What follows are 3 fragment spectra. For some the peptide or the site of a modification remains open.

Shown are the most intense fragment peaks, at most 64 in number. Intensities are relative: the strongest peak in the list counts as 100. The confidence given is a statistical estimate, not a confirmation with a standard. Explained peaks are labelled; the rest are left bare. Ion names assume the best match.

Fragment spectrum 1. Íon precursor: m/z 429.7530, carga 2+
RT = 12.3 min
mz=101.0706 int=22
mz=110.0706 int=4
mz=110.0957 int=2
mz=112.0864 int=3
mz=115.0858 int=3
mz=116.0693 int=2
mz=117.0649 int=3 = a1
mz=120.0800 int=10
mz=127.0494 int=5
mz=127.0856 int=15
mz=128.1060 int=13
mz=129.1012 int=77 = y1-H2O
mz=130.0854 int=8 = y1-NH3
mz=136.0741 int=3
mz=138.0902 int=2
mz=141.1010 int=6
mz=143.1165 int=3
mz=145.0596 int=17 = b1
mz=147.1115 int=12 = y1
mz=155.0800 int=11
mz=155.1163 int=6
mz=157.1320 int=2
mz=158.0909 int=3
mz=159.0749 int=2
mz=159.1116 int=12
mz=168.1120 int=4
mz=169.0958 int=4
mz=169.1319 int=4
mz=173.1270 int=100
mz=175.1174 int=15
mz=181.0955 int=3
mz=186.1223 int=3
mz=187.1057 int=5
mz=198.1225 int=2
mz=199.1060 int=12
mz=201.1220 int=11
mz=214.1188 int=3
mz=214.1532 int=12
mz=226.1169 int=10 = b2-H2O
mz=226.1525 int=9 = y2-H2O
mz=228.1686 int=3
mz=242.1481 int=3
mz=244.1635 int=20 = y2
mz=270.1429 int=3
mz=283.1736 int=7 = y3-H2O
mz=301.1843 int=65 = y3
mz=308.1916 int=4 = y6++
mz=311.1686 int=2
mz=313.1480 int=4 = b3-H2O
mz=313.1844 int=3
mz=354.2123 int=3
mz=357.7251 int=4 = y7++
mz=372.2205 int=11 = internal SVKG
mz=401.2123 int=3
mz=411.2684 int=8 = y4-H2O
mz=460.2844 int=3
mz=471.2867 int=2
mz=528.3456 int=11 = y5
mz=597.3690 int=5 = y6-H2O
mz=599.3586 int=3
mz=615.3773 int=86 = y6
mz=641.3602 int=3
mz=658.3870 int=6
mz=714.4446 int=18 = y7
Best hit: (+43.01)-TVSVKGPK
Probability: 0.90
Runners-up: none close
Monoisotopic mass: 857.4971 Da | Cleavages seen: 6 of 7 | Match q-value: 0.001 | Stretches of unproven order: V4-K5

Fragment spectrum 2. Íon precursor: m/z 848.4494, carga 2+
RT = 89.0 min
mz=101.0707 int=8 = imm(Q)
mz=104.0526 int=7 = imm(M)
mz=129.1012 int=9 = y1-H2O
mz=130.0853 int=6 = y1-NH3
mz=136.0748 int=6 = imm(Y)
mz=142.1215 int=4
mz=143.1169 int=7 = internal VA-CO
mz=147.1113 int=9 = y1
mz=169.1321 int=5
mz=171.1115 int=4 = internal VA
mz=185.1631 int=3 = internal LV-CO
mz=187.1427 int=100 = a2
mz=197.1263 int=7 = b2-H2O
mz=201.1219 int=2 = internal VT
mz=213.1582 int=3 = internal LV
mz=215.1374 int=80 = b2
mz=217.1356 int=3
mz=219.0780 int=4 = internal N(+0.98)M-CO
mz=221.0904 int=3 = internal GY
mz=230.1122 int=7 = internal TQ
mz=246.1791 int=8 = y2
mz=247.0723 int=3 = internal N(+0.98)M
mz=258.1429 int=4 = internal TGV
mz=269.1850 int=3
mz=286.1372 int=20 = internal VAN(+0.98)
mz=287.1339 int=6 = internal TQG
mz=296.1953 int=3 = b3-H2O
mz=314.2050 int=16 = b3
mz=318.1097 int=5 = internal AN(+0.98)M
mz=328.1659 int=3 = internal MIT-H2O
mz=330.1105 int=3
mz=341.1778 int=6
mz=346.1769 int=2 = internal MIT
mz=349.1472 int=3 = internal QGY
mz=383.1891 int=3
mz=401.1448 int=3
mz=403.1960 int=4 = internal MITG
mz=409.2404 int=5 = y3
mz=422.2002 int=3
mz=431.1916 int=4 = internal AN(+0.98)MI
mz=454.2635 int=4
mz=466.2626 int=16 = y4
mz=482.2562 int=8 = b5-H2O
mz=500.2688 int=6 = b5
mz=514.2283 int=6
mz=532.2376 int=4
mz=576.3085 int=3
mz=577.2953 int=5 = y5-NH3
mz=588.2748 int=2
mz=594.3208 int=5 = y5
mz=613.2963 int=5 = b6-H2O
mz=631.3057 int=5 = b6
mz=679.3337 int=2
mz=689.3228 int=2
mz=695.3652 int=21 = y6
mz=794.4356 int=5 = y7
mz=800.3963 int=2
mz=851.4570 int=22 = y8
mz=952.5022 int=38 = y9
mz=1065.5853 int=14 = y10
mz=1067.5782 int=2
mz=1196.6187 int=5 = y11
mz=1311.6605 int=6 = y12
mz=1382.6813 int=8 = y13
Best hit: TLVAN(+0.98)MITGVTQGYVK
Probability: 0.99
Runners-up: none close
Monoisotopic mass: 1694.8913 Da | Cleavages seen: 14 of 15 | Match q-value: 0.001 | Stretches of unproven order: T1-L2

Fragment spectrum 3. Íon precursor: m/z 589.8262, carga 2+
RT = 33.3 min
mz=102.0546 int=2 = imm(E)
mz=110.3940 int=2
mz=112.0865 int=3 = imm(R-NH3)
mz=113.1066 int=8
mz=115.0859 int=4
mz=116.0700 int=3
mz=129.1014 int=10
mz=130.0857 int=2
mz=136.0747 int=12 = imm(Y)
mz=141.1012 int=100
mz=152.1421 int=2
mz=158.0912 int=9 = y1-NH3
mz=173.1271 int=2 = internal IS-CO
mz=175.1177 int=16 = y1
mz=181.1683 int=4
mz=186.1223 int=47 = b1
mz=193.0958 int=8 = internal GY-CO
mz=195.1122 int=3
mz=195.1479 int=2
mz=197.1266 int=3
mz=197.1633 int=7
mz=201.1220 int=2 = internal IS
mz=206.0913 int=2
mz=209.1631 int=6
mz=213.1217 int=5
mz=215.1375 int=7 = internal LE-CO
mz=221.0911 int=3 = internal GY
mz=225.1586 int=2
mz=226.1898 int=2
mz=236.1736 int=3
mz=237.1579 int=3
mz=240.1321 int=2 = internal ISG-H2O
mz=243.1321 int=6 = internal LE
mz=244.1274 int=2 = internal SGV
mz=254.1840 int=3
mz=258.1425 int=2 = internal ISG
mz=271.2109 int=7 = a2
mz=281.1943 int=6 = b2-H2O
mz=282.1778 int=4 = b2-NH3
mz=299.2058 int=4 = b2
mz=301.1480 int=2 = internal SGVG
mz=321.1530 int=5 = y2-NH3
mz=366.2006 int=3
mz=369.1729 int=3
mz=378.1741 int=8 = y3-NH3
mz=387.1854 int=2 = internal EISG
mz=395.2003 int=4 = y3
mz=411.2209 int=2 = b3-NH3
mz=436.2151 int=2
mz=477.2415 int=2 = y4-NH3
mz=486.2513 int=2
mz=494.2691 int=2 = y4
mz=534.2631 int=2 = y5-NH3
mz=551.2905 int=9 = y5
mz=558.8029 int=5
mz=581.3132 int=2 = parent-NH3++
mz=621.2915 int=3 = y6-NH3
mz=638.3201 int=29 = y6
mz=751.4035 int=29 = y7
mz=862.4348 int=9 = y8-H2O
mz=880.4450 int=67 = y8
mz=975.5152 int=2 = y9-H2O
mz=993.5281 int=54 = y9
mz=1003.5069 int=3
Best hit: (+57.02)-KLEISGVGYR
Probability: 0.70
Runners-up: K(+57.02)LEISGVGYR 0.20
The doubt is over which residue is modified.

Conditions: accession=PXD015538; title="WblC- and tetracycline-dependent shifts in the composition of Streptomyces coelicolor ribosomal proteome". In terms of species, the sample is from Streptomyces coelicolor A3(2). The study tests whether the antibiotic-responsive transcription factor WblC (WhiB7) changes the protein composition of ribosomes during tetracycline stress in Streptomyces coelicolor. 70S ribosome fractions from untreated wild type, tetracycline-treated wild type and tetracycline-treated ΔwblC cells were compared by label-free quantitative proteomics. Experimental condition: strain: A3(2); material: 70S ribosome fraction; genotype: wblC deletion mutant; treatment: tetracycline; dose: 0.25 µg/ml; time: 2 h. Proteins were subjected to digestion with trypsin. Acquisition details: instrument Q Exactive, fragmentation HCD.